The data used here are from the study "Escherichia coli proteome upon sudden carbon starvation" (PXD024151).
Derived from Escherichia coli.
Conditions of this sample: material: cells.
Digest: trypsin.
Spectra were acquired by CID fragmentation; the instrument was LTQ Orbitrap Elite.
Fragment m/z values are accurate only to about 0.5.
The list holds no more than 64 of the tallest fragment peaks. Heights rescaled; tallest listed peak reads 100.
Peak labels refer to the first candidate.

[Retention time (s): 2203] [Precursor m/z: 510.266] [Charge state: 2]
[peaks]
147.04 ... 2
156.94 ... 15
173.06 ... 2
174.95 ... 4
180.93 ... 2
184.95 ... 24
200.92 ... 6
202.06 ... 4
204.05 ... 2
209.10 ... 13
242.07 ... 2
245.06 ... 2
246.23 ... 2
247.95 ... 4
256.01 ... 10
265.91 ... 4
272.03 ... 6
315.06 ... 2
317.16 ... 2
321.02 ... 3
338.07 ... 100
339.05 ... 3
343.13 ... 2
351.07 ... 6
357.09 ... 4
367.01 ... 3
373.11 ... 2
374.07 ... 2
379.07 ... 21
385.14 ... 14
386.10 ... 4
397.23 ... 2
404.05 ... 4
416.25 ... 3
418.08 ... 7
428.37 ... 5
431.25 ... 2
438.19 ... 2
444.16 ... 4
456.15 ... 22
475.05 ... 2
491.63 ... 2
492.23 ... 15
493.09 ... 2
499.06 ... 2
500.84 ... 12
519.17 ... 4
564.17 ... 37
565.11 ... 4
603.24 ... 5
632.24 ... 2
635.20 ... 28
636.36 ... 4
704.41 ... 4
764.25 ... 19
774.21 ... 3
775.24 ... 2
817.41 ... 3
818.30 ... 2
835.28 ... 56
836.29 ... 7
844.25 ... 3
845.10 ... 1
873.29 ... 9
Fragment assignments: 835.28 -> y9, 564.17 -> y6, 635.20 -> y7, 184.95 -> b2, 456.15 -> b5, 764.25 -> y8, 156.94 -> a2, 385.14 -> b4, 256.01 -> b3, 873.29 -> b10, 836.29 -> y9 iso1, 418.08 -> y9(2+), 404.05 -> y4, 636.36 -> y7 iso1, 565.11 -> y6 iso1, 357.09 -> a4, 367.01 -> b4-H2O, 774.21 -> b9, 317.16 -> y3, 438.19 -> b5-H2O, 147.04 -> y1, 775.24 -> b9 iso1
Ranked matches: {"ALAEAGCSAVK": "firm"}
Mods: none
Molecular formula: C42H74N12O15S
Theoretical neutral mass: 1018.5117 Da
Matched intensity: 51%
Bond coverage: 8 of 10
From protein: Inosine-5'-monophosphate dehydrogenase (guaB, P0ADG8)
Protein positions: 286-296
Protein's organism: Escherichia coli
Measured neutral mass: 1018.517 Da
Order not fixed by the main ion series: A1-L2, G6-C7